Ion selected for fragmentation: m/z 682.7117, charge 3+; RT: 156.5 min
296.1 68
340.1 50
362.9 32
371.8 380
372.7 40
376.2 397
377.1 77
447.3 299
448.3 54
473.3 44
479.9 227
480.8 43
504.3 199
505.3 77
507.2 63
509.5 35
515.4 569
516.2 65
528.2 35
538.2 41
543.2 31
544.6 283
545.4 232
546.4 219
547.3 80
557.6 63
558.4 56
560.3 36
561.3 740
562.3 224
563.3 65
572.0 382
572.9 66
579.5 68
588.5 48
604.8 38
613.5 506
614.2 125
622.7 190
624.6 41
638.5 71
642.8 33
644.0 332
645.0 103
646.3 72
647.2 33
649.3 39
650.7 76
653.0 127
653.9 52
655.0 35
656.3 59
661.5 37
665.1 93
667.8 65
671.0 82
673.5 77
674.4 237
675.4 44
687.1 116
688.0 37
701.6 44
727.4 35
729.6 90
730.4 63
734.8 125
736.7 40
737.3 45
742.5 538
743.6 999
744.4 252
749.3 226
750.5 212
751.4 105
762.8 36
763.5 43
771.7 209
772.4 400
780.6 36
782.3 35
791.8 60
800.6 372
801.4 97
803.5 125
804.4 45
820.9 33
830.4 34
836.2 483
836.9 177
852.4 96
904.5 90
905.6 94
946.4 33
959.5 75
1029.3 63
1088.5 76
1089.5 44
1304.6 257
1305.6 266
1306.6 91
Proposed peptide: [TMT6plex]-HQGMFQALTEIGQK[TMT6plex]
Estimated probability: 99%
PTMs: a TMT 6/10/11-plex tag on the N-terminus and a TMT 6/10/11-plex tag on K14 | Calculated mass: 2045.1134 Da | Error: -0.1 ppm | Matched intensity: 46% | Cleavages seen: 9 of 13 | Neutral mass: 2045.113 Da
Identified fragments: 376.2 -> y1 | 377.1 -> y1 13C | 479.9 -> b6++ | 504.3 -> y2 | 505.3 -> y2 13C | 509.5 -> y7++ | 515.4 -> b7++ | 544.6 -> y8++ | 561.3 -> y3 | 562.3 -> y3 13C | 572.0 -> b8++ | 613.5 -> b9-H2O++ | 622.7 -> b9++ | 674.4 -> y4 | 675.4 -> y4 13C | 687.1 -> b10++ | 734.8 -> b11-NH3++ or b11-H2O++ | 743.6 -> b11++ | 771.7 -> b12++ | 803.5 -> y5 | 804.4 -> y5 13C | 830.4 -> b5 | 836.2 -> b13++ | 904.5 -> y6 | 1029.3 -> b7 | 1088.5 -> y8 | 1089.5 -> y8 13C

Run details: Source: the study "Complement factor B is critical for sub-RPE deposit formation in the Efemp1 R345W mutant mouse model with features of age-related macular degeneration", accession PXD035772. Sample species: Mus musculus. The proteins underwent trypsin digestion. Instrument and fragmentation method: Orbitrap Fusion Lumos, CID. Expect fragment mass errors of up to 0.5 m/z.